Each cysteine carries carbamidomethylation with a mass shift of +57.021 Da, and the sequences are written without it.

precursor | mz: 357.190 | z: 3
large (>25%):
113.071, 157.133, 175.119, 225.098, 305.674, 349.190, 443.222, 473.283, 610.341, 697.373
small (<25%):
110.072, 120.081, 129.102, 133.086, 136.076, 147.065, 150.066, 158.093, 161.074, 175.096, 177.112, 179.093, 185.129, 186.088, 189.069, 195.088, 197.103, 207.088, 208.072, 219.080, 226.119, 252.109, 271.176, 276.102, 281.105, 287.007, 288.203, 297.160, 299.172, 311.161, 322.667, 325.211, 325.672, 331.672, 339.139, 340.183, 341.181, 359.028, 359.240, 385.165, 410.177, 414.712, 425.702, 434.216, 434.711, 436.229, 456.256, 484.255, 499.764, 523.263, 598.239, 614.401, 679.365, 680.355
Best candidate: ALGMSHNAIR (confidence 99%)
Mods: none | Chemical formula: C44H76N16O13S | Calculated mass: 1068.5498 Da | Matched intensity: 80% | Bond coverage: 9 of 9 | Species: Homo sapiens
Assignments:
110.072 imm(H)
157.133 a2
158.093 y1-NH3
161.074 int(GM-CO)
175.119 y1
185.129 b2
186.088 int(NA)
189.069 int(GM)
197.103 int(SH-CO)
207.088 int(SH-H2O)
219.080 int(MS)
225.098 int(SH)
252.109 int(HN)
271.176 y2-NH3
276.102 int(GMS)
288.203 y2
297.160 y5-NH3^2
299.172 int(NAI)
305.674 y5^2
339.139 int(SHN)
340.183 y6-H2O^2
349.190 y6^2
359.240 y3
410.177 int(SHNA)
414.712 y7^2
434.216 y8-H2O^2
434.711 y8-NH3^2
436.229 int(HNAI)
443.222 y8^2
456.256 y4-NH3
473.283 y4
499.764 y9^2
610.341 y5
679.365 y6-H2O
697.373 y6

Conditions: Derived from Homo sapiens. Fragmentation was done with HCD.